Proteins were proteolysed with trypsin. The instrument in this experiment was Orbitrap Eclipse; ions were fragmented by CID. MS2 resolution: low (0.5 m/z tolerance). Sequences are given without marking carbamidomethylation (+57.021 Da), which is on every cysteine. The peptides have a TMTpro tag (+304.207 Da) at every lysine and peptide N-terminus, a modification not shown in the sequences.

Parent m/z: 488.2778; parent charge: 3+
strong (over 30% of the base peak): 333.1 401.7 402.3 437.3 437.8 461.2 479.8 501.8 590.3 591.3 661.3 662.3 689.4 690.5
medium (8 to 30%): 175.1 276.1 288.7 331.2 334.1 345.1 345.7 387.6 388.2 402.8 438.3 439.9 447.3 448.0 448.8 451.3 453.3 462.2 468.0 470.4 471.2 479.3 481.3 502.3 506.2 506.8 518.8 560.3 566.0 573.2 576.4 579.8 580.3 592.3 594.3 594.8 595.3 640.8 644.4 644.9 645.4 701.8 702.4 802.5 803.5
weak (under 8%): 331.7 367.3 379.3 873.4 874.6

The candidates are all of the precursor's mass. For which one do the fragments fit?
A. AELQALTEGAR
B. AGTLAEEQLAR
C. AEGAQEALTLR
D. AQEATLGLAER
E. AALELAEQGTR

Answer: E
A count of matched b and y ions gives 2 for A, 1 for B, 7 for C, 2 for D and 13 for E.

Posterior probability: 0.99
Ion assignments:
| m/z | ion |
|---|---|
| 175.1 | y1 |
| 276.1 | y2 |
| 333.1 | y3 |
| 461.2 | y4 |
| 590.3 | y5 |
| 661.3 | y6 |
| 331.2 | y6++ |
| 447.3 | b2 |
| 560.3 | b3 |
| 689.4 | b4 |
| 802.5 | b5 |
| 401.7 | b5++ |
| 873.4 | b6 |
| 437.3 | b6++ |
| 501.8 | b7++ |
| 566.0 | b8++ |
| 594.3 | b9++ |
| 644.9 | b10++ |
| 803.5 | b5 M+1 |